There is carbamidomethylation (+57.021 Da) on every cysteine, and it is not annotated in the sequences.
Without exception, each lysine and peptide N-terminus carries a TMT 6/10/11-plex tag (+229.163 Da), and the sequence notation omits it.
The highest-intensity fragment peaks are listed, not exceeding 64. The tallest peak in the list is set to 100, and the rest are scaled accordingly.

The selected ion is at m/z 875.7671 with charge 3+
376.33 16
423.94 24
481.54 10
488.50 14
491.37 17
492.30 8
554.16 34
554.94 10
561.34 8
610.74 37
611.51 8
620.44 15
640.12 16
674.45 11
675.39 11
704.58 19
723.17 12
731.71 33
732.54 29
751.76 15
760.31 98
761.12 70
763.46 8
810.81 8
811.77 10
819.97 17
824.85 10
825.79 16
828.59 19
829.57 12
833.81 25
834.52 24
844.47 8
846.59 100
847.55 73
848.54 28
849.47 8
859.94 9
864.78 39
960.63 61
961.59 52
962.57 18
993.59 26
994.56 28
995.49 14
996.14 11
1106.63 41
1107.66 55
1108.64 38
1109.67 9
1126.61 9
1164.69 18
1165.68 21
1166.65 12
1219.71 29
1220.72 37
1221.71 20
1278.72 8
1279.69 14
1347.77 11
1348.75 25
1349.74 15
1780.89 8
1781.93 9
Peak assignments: y1 +K 376.33 | y2 +D 491.37 | y3 +E 620.44 | y5 +PE 846.59 | y6 +N 960.63 | y7 +F 1107.66 | y8 +G 1164.69 | y9 +N 1278.72 | y9 2+ 640.12 | y15 2+ 996.14 | b4 763.46 | b6 +TE 993.59 | b7 +I 1106.63 | b8 +L 1219.71 | b9 +Q 1347.77 | b9 2+ 674.45 | b10 2+ +N 731.71 | b12 2+ +GF 833.81 | y5-H2O 828.59 | b15-H2O 2+ 994.56 | b7 2+ or y7 2+ 554.16 | b11 2+ or y11 2+ 760.31 | y2 isotope 492.30 | y7 isotope 1108.64
Best hit: M[+15.9949]EEQTEILQNGFNPEEDK (prob. 99%)
Formula: C106[13C]8H179N25[15N]2O41S | Precursor mass error: +4.3 ppm | Share of listed intensity explained: 48% | Bonds covered: 13 of 17 | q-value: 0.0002 | Protein: Nucleolar protein 11 (NOL11, Q9H8H0) | Measured neutral mass: 2624.279 Da | Order taken from the database: M1-E3, T5-E6, P14-E15

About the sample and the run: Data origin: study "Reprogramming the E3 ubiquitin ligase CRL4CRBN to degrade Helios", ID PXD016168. Sample origin: Homo sapiens. Protein cleavage by trypsin. Instrument: Orbitrap Fusion Lumos (fragmentation by CID). Fragment tolerance: 0.5 m/z.